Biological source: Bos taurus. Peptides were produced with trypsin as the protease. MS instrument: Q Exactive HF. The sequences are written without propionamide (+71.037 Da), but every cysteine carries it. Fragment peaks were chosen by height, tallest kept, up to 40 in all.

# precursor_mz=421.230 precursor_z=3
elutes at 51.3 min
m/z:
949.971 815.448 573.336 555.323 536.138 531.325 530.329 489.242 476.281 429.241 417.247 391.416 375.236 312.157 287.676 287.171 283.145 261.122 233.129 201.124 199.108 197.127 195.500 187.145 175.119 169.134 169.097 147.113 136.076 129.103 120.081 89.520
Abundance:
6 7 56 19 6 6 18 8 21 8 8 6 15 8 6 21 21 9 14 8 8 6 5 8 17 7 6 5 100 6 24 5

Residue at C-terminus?
Arginine, i.e. R.

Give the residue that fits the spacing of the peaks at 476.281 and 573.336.
Taking the difference yields 97.055, in agreement with proline (P), residue mass 97.053.

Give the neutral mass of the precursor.
From (m/z − 1.00728) × 3 we get 1260.668 Da.

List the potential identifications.
* VDLTPYPTISR | very high

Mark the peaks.
- immonium Y, 136.08
- y1, 175.12
- internal TP, 199.11
- internal IS, 201.12
- internal PY-CO, 233.13
- internal PY, 261.12
- y5^2+, 287.17
- y3, 375.24
- b4, 429.24
- y4, 476.28
- y5-H2O, 555.32
- y5, 573.34
- y7-H2O, 815.45